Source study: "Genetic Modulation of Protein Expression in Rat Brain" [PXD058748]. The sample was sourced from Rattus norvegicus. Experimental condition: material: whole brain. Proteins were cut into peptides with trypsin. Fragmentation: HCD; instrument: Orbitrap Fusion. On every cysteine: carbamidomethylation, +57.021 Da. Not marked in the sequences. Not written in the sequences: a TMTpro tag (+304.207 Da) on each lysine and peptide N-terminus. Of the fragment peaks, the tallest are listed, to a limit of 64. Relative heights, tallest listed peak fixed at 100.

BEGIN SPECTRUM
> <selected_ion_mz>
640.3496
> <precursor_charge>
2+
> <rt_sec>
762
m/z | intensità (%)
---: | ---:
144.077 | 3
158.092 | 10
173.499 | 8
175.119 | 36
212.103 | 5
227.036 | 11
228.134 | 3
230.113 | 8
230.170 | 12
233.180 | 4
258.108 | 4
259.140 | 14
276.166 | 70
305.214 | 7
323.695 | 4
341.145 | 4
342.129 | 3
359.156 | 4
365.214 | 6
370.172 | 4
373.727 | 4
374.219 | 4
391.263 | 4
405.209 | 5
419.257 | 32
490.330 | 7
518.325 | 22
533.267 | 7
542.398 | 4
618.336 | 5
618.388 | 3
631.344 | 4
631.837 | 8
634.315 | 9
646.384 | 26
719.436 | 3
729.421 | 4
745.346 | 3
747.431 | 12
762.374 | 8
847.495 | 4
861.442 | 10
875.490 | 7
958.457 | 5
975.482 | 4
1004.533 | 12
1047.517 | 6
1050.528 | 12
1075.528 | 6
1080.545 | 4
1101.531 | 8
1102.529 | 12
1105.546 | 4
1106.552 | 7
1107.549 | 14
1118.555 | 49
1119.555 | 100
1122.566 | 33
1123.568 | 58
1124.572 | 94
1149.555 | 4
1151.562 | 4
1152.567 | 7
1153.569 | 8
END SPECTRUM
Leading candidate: NVQTQETR 99%
Mods: only the fixed ones; Molecular formula: C46[13C]7H91N15[15N]2O19; Explained intensity: 39%; Cleavages seen: 7 of 7
Explained peaks: 158.09 (y1-NH3) | 175.12 (y1) | 259.14 (y2-NH3) | 276.17 (y2) | 305.21 (intact tag) | 341.15 (int TQE-H2O) | 359.16 (int TQE) | 391.26 (a1) | 405.21 (y3) | 419.26 (b1) | 490.33 (a2) | 518.33 (b2) | 533.27 (y4) | 618.39 (a3) | 631.34 (prec-H2O++) | 631.84 (prec-NH3++) | 634.32 (y5) | 646.38 (b3) | 719.44 (a4) | 729.42 (b4-H2O) | 745.35 (y6-NH3) | 747.43 (b4) | 762.37 (y6) | 847.50 (a5) | 861.44 (y7) | 875.49 (b5) | 1004.53 (b6)